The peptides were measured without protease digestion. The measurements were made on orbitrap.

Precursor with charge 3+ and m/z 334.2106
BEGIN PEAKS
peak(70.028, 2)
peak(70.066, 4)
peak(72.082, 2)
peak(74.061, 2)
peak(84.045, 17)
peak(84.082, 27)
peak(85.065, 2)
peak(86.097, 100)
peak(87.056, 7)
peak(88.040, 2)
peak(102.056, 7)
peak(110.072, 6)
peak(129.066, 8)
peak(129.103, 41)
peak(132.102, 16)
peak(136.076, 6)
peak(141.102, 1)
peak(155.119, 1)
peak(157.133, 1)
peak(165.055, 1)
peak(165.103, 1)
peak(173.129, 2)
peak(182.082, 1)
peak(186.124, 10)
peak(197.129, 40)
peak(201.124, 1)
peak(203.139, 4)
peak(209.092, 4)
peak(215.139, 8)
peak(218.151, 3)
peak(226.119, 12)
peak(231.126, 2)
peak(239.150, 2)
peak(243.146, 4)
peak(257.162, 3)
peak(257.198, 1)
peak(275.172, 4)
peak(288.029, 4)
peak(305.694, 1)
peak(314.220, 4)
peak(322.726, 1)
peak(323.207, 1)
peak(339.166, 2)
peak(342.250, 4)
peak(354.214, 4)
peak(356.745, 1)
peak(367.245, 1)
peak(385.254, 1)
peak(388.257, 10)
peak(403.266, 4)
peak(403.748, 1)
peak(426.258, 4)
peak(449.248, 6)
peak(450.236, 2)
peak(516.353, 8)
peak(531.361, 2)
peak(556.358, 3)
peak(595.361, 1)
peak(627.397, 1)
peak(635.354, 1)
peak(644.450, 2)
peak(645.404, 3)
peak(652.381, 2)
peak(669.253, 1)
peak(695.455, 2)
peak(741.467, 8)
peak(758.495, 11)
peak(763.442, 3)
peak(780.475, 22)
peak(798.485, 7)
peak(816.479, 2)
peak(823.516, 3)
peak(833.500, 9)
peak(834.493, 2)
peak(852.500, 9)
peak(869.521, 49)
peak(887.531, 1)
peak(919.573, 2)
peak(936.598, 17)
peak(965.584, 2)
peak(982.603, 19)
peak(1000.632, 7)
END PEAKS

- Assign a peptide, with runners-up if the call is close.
  EINKKGKAL
Confidence: confident

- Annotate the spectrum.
  * 132.102 = y1
* 203.139 = y2
* 388.257 = y4
* 516.353 = y5
* 644.450 = y6
* 322.726 = y6++
* 758.495 = y7
* 798.485 = b7
* 869.521 = b8
* 741.467 = y7-NH3
* 339.166 = b3-H2O
* 595.361 = b5-H2O
* 652.381 = b6-H2O
* 780.475 = b7-H2O
* 852.500 = b8-NH3
* 426.258 = b8-H2O++
* 102.056 = a1
* 215.139 = a2
* 186.124 = int KG
* 243.146 = int NK
* 257.162 = int GKA
* 257.198 = int KK
* 314.220 = int KKG
* 385.254 = int KGKA
* 84.045 = imm E-H2O
* 84.082 = imm K-NH3
* 86.097 = imm L/I
* 87.056 = imm N

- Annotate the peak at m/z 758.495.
  Peak at m/z 758.495, assigned y7: the last 7 residues (NKKGKAL), charge 1+.

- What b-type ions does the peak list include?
  b7 and b8.

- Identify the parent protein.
  Transcription intermediary factor 1-alpha (TRIM24, O15164), residues 319 to 327.